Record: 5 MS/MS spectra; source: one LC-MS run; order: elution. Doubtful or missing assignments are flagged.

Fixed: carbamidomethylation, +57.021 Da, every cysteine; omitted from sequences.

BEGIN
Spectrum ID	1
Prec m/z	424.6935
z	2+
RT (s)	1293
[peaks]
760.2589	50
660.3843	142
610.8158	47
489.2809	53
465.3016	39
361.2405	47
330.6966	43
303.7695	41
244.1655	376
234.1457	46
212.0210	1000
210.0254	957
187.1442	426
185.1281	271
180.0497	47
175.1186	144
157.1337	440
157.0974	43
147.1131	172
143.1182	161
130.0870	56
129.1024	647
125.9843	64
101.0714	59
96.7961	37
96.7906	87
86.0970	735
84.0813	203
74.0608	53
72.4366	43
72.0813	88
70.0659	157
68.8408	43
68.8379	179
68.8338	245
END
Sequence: no peptide assigned

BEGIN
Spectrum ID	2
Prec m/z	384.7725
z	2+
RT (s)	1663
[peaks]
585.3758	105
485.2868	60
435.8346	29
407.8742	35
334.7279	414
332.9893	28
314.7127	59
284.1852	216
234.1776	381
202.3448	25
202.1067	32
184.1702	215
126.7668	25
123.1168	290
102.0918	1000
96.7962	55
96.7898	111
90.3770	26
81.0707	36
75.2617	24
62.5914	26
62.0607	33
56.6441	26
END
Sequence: no peptide assigned

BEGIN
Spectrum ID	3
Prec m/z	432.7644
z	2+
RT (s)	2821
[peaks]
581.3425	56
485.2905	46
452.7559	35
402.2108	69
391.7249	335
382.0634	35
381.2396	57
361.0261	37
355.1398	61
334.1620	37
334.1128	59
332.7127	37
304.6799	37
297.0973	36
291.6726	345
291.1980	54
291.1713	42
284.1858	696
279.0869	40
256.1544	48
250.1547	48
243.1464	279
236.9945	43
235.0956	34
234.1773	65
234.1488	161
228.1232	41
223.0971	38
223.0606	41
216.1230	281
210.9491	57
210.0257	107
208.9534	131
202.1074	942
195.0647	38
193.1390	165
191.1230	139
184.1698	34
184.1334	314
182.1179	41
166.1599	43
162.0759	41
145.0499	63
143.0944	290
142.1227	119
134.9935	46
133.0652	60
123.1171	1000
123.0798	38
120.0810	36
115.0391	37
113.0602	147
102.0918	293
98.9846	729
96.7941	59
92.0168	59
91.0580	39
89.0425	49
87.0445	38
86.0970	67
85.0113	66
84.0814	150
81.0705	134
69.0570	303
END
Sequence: no peptide assigned

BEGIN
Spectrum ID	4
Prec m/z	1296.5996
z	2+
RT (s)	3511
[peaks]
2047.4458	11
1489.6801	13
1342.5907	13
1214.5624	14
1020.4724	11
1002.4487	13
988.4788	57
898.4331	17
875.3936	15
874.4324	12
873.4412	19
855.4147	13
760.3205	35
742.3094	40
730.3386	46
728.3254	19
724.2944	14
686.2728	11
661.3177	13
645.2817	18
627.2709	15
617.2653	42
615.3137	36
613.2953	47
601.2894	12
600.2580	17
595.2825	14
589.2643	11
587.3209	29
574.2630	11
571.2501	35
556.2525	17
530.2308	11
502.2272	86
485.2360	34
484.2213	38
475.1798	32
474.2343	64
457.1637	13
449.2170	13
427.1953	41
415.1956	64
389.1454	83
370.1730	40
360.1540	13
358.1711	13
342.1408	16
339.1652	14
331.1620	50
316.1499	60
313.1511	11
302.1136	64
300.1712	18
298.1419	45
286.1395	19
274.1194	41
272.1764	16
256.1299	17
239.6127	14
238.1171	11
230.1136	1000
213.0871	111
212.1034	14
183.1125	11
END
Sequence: no confident match

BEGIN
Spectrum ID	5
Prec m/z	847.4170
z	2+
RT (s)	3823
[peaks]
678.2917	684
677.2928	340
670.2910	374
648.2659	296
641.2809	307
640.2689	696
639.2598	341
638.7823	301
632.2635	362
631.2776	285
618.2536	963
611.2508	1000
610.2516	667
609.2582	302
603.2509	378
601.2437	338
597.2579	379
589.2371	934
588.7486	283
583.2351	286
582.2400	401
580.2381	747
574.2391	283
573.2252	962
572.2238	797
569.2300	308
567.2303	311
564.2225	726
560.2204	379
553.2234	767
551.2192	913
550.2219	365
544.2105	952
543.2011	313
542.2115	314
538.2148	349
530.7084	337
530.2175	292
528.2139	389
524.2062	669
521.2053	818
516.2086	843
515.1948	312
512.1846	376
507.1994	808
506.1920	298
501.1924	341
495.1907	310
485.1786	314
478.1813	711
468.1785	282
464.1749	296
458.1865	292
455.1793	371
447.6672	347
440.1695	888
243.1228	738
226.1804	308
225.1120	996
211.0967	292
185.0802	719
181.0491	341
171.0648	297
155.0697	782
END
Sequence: unidentified

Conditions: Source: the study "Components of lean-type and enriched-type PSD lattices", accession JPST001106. Sample details: organism: Rattus norvegicus. Peptides were generated by digestion with trypsin. Data were collected with HCD fragmentation on Q Exactive.